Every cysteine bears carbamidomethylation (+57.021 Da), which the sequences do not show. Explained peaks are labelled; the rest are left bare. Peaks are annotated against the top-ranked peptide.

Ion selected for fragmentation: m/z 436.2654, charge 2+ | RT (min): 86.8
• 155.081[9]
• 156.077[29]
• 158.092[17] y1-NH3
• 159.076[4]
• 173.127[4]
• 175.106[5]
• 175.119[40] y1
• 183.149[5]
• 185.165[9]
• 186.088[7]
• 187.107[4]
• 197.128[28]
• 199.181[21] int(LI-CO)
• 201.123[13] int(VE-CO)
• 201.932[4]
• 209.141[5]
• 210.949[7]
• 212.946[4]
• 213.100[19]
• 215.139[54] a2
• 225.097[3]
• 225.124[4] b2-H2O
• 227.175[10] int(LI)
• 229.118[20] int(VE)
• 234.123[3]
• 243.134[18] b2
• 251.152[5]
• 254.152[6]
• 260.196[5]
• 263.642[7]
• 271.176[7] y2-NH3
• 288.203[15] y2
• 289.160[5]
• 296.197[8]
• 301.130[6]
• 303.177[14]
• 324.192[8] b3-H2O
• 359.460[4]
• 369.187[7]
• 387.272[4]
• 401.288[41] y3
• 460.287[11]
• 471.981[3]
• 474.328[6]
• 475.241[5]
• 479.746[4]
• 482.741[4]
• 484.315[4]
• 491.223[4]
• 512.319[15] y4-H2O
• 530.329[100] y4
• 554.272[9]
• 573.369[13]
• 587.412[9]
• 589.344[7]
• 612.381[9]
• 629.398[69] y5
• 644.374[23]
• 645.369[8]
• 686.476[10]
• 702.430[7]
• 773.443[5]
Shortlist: {"ELVELIR": "99%"}
Modified residues: none | Precursor mass error: -1.4 ppm | Explained intensity: 56% | Backbone bonds with an ion: 5 of 6 | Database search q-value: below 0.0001 | Precursor neutral mass: 870.516 Da

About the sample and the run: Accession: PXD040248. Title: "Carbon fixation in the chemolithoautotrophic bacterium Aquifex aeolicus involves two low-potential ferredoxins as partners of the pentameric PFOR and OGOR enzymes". Source organism: Aquifex aeolicus. Recorded for this sample: strain: VF5; material: cells; medium: SME mineral medium with thiosulfate under H2/CO2; time: late exponential phase; extract: total protein extract (5% SDS), S-Trap digestion. Protease used: trypsin. Setup: Q Exactive, HCD.